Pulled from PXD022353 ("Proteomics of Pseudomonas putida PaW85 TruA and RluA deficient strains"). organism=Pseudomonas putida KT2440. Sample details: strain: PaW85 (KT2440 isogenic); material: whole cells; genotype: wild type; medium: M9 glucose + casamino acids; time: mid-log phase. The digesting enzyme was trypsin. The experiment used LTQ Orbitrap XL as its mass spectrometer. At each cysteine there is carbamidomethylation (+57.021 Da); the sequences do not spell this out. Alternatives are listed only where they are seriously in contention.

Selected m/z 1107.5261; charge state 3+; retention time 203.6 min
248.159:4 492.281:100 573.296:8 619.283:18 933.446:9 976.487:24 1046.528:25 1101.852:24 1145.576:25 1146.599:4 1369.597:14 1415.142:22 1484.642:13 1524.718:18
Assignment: RFEADGVSAIVYTDIAKDGMMQGCNVPFTK (probable, 90%)
Modifications: only the fixed ones
Chemical formula: C144H226N38O46S3
Bond coverage: 9 of 29
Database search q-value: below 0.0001
Protein match: 1-(5-phosphoribosyl)-5-[(5-phosphoribosylamino)methylideneamino] imidazole-4-carboxamide isomerase (hisA, Q88R42)
Location: 155-184
Observed mass: 3319.556 Da
Assigned peaks: 248.159 -> y2; 492.281 -> y4; 573.296 -> b11 2+; 619.283 -> b5; 933.446 -> b9; 976.487 -> b18 2+; 1046.528 -> b10; 1101.852 -> precursor-NH3 3+; 1145.576 -> b11; 1369.597 -> y12; 1415.142 -> b26 2+; 1484.642 -> y13; 1524.718 -> b14